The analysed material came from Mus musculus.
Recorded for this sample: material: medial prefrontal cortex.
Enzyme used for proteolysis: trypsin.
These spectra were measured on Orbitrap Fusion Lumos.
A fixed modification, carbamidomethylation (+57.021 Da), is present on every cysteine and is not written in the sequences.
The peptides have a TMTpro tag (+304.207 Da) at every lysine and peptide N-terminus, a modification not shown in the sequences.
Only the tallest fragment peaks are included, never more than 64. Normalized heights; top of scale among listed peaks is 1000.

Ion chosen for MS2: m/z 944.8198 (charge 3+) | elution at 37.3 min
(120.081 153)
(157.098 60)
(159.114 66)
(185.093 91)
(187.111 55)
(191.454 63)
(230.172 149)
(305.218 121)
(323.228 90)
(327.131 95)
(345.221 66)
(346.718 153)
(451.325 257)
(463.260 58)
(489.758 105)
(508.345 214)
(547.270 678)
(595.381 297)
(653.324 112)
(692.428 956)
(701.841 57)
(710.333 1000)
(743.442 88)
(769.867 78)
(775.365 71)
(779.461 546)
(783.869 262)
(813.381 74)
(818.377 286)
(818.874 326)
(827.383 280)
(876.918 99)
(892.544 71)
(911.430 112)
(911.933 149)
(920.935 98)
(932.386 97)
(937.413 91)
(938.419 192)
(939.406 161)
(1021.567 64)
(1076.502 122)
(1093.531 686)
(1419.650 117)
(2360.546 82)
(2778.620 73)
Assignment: IRDCEDPNDFSVSTLSPSGK
Confidence: 0.99
Modified residues: only the fixed ones | Molecular formula: C108[13C]14H196N28[15N]4O42S | Calculated mass: 2831.4257 Da | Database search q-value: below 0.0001 | Protein: 1-phosphatidylinositol 4,5-bisphosphate phosphodiesterase eta-2 (Plch2, A2AP18) | Organism: Mus musculus
Assignments:
  451.325 y(1)
  508.345 y(2)
  595.381 y(3)
  692.428 y(4)
  346.718 y(4) 2+
  779.461 y(5)
  892.544 y(6)
  345.221 b(3) 2+
  489.758 b(5) 2+
  1093.531 b(6)
  547.270 b(6) 2+
  1419.650 b(9)
  710.333 b(9) 2+
  783.869 b(10) 2+
  827.383 b(11) 2+
  876.918 b(12) 2+
  1076.502 b(6)-NH3
  775.365 b(10)-NH3 2+
  818.377 b(11)-H2O 2+
  818.874 b(11)-NH3 2+
  911.430 b(13)-H2O 2+
  911.933 b(13)-NH3 2+
  157.098 internal-SP-CO
  185.093 internal-SP
  327.131 internal-DPN
  120.081 immonium F
  305.218 intact tag